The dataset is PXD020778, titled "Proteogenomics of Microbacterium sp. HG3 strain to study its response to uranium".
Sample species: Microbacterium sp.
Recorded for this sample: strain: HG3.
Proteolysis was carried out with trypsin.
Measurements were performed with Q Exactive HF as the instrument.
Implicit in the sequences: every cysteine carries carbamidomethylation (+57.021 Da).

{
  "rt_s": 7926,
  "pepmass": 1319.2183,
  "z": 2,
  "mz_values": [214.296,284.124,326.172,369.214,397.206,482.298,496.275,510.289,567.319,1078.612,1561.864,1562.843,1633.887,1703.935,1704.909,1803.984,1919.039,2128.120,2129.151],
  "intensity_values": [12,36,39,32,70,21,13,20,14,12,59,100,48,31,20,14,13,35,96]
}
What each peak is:
y14+: 1561.864
y16+ +AA: 1703.935
y20+: 2128.120
b3+ +IPD: 326.172
b4+ +A: 397.206
b5+ +L: 510.289
a4+: 369.214
a5+: 482.298
int PDA: 284.124
int PLDVA: 496.275
Sequence: IPDALPLDVAAPLLCAGITTYSPLR (confidence 60%) / something else (confidence 40%)
Observed mass: 2636.422 Da